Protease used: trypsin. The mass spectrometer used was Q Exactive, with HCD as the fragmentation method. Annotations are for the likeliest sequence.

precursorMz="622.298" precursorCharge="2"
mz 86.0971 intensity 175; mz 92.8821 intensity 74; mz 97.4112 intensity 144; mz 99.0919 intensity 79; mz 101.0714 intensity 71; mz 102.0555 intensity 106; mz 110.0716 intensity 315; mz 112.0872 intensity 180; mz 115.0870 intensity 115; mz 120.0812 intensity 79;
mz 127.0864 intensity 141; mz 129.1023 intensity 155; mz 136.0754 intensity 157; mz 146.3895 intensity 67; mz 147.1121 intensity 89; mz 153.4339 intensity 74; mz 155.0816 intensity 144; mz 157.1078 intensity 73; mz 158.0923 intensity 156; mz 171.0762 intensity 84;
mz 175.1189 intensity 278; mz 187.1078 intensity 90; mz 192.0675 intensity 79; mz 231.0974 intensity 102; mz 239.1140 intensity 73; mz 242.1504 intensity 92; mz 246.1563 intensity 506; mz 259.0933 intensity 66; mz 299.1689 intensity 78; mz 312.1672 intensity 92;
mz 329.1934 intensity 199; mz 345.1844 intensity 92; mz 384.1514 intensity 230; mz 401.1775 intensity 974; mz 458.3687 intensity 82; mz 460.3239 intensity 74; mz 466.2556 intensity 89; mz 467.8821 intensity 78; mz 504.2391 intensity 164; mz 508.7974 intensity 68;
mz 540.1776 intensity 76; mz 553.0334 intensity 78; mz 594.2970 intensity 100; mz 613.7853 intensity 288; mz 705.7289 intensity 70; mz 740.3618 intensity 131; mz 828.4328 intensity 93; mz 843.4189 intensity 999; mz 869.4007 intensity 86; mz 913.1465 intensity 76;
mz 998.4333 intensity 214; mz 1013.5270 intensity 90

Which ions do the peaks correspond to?
175.12 (y1 +R); 246.16 (y2 +A); 504.24 (y4 +EE); 843.42 (y7 +PIE); 401.18 (b3 +RED); 740.36 (b6 +PIE); 869.40 (b7 +E); 998.43 (b8 +E); 157.11 (y1-H2O); 158.09 (y1-NH3); 384.15 (b3-NH3); 613.79 (p-NH3++); 231.10 (internal EE-CO); 259.09 (internal EE); 86.10 (Imm-L/I); 102.06 (Imm-E); 112.09 (Imm-R-NH3)

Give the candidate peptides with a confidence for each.
1. REDPIEEEAR (0.99)

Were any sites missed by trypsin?
Yes, 1; the enzyme did not cut after R1.